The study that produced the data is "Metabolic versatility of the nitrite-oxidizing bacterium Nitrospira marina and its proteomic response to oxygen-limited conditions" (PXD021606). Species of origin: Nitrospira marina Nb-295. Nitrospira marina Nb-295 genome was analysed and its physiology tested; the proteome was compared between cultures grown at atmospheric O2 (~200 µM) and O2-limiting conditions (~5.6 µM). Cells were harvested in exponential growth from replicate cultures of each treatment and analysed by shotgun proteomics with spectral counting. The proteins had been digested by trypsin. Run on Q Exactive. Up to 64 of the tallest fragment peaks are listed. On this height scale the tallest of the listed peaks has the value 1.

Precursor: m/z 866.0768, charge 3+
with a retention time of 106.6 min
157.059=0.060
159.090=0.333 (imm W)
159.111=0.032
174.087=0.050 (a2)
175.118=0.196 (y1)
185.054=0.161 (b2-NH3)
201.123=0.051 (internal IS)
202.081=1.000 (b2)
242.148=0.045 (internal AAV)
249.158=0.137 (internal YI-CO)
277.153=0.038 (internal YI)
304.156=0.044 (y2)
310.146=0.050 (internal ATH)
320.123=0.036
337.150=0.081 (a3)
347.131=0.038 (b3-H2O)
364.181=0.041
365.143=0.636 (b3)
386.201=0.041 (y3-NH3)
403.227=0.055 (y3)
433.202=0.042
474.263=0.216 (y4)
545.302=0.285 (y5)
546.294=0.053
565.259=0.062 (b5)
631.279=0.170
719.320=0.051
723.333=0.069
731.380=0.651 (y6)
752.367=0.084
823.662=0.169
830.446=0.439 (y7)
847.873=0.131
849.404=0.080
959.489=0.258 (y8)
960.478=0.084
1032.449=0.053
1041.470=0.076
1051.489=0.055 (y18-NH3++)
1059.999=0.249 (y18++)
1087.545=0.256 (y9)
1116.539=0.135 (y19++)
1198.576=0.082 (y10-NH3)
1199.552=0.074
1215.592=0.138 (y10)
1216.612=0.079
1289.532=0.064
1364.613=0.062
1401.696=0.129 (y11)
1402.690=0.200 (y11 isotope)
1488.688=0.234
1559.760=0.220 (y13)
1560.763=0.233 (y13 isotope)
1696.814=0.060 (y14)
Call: SNYISYATHASWQQEVWAAVER (prob. 0.99)
PTMs: none; Calculated mass: 2595.2142 Da; Error: -2.2 ppm; Matched intensity: 79%; Bond coverage: 17 of 21; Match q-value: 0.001; Measured neutral mass: 2595.209 Da; Order not fixed by the main ion series: S1-N2, Y6-T8, A10-S11